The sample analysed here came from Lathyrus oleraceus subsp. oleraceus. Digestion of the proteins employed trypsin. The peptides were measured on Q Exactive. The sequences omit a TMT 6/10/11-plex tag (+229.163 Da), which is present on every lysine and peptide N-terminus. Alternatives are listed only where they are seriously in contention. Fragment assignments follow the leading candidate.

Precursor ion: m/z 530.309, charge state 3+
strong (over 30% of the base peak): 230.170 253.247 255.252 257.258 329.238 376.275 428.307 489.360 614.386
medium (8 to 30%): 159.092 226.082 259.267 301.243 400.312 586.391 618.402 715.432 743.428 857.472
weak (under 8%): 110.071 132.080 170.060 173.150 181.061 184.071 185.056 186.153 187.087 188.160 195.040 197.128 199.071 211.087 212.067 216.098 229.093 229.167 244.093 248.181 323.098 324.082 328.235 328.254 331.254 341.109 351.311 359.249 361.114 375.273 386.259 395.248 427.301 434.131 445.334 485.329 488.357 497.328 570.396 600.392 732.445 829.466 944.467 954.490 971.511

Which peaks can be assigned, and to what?
376.275: y1 | 489.360: y2 | 618.402: y3 | 732.445: y4 | 329.238: b1 | 428.307: b2 | 614.386: b3 | 743.428: b4 | 857.472: b5 | 971.511: b6 | 359.249: y1-NH3 | 600.392: y3-H2O | 829.466: y5-NH3 | 954.490: b6-NH3 | 301.243: a1 | 400.312: a2 | 586.391: a3 | 715.432: a4 | 216.098: EN-CO internal | 226.082: EN-H2O internal | 229.093: NN internal | 244.093: EN internal | 159.092: immonium W | 230.170: whole tag

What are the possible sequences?
VVWENNELK
Assignment confidence: secure, 99%
Alternatives: none